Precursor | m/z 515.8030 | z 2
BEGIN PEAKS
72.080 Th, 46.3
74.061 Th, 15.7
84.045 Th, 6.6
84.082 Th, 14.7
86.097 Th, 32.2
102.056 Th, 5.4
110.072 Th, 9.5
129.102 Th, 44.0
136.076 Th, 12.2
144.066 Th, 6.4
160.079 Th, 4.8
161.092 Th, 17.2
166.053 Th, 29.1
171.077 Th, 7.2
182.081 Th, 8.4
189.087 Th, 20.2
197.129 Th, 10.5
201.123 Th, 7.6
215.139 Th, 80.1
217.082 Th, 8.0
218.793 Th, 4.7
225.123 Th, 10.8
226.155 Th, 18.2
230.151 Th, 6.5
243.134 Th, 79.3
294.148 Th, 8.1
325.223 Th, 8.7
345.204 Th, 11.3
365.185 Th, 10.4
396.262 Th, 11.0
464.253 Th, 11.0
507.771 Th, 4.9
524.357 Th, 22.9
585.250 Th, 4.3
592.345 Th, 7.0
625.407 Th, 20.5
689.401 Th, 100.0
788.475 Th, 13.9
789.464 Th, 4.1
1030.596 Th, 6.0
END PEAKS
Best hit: EIVPKVAKM[+15.9949]
How sure: near certain
Mods: oxidation on M9
Chemical formula: C46H83N11O13S
Calculated monoisotopic mass: 1029.5893 Da
Mass error: +2.1 ppm
Intensity explained: 76%
Backbone bonds with an ion: 7 of 8
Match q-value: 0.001
Protein: HBS1-like protein (HBS1L, Q9Y450)
Residues whose order the peaks leave open: E1-I2
Annotated peaks:
  72.080 Imm-V
  84.045 Imm-E-H2O
  84.082 Imm-K-NH3
  86.097 Imm-L/I
  102.056 a1
  166.053 y1
  197.129 int(VP)
  215.139 a2
  225.123 b2-H2O
  226.155 int(PK)
  230.151 y2-CH4SO
  243.134 b2
  294.148 y2
  325.223 int(VPK)
  345.204 y6++
  365.185 y3
  396.262 int(PKVA)
  464.253 y4
  524.357 int(PKVAK)
  592.345 y5
  625.407 y6-CH4SO
  689.401 y6
  788.475 y7
  1030.596 prec

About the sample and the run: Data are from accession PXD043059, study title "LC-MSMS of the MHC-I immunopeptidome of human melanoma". Organism of origin: Homo sapiens. Protease treatment was omitted before the peptides were measured. MS/MS acquired on orbitrap.